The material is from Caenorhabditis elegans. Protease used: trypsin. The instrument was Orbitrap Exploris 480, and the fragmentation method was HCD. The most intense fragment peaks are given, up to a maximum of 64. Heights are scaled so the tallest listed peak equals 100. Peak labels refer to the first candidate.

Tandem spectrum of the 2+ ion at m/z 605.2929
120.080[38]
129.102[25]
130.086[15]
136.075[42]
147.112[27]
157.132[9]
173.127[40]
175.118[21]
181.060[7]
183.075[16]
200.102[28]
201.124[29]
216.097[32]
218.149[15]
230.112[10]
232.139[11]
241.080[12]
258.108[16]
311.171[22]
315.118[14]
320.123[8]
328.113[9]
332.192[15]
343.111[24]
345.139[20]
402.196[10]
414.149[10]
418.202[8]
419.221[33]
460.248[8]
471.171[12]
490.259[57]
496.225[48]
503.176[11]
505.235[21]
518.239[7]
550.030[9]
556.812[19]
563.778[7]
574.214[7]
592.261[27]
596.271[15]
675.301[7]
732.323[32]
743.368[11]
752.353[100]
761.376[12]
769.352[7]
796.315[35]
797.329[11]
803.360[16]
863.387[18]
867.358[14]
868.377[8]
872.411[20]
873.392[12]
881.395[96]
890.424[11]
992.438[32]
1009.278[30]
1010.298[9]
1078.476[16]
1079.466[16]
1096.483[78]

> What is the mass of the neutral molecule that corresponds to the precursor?
First m/z − 1.00728, then × 2: 1208.571 Da.

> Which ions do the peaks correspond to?
y(1) +K	147.112
y(2) +A	218.149
y(3) +N	332.192
y(4) +S	419.221
y(5) +A	490.259
y(7) +FD	752.353
y(8) +E	881.395
y(9)++ +Q	505.235
y(10) +S	1096.483
b(2) +IS	201.124
b(9)	992.438
y(1)-H2O	129.102
y(1)-NH3	130.086
y(4)-NH3	402.196
y(8)-H2O	863.387
y(9)-H2O++	496.225
y(10)-H2O	1078.476
y(10)-NH3	1079.466
b(3)-H2O	311.171
a(2)	173.127
int. SQ	216.097
int. QE-CO	230.112
int. QE	258.108
int. SQE	345.139
immonium F	120.080

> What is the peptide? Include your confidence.
ISQEFDASNAK
Match probability: 99%

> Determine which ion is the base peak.
At m/z 752.353 the ion is y(7), which denotes the last 7 residues (FDASNAK), charge 1+.